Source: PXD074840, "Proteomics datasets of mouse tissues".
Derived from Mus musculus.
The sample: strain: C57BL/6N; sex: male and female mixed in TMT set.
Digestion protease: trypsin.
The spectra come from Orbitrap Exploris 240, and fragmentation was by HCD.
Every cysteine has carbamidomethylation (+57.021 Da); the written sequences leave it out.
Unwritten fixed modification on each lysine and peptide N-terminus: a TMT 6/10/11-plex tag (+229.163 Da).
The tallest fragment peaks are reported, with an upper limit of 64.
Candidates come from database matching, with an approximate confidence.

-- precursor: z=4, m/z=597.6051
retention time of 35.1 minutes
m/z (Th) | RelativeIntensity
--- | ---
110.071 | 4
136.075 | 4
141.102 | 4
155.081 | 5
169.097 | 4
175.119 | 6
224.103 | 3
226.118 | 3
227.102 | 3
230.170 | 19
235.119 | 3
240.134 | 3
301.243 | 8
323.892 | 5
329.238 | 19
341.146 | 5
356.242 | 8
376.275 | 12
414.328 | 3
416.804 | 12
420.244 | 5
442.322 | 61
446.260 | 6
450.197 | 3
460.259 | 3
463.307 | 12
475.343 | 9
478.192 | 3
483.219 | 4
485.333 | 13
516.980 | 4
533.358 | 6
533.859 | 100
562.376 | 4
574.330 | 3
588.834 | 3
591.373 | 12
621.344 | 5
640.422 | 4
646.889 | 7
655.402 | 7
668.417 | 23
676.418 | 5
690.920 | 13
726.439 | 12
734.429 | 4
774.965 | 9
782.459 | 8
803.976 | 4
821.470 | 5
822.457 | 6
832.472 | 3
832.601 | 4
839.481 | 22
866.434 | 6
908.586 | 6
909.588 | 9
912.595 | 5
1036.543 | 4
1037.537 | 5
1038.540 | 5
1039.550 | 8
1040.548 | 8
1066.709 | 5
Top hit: VIPENGPAAQDPHKVK [99%]
Modifications: only the fixed ones | Calculated monoisotopic mass: 2386.3941 Da | Precursor mass error: -1.2 ppm | Share of listed intensity explained: 76% | Bonds covered: 14 of 15 | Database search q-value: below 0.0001 | From protein: 2-oxoglutarate dehydrogenase complex component E1 (Ogdh, Q60597) | Residues: 884-899 | Measured neutral mass: 2386.391 Da | Order taken from the database: P3-E4
Assignments:
| m/z | ion |
|---|---|
| 376.275 | y1 |
| 475.343 | y2 |
| 832.601 | y3 |
| 416.804 | y3 2+ |
| 485.333 | y4 2+ |
| 323.892 | y4 3+ |
| 1066.709 | y5 |
| 533.859 | y5 2+ |
| 356.242 | y5 3+ |
| 591.373 | y6 2+ |
| 655.402 | y7 2+ |
| 690.920 | y8 2+ |
| 726.439 | y9 2+ |
| 774.965 | y10 2+ |
| 516.980 | y10 3+ |
| 329.238 | b1 |
| 442.322 | b2 |
| 668.417 | b4 |
| 782.459 | b5 |
| 839.481 | b6 |
| 646.889 | y7-NH3 2+ |
| 821.470 | b6-H2O |
| 822.457 | b6-NH3 |
| 301.243 | a1 |
| 414.328 | a2 |
| 640.422 | a4 |
| 141.102 | internal PA-CO |
| 155.081 | internal GP |
| 169.097 | internal PA |
| 226.118 | internal GPA |
| 227.102 | internal PE |
| 235.119 | internal PH |
| 240.134 | internal PAA |
| 341.146 | internal PEN |
| 483.219 | internal PAAQD |
| 110.071 | imm. H |
| 230.170 | intact tag |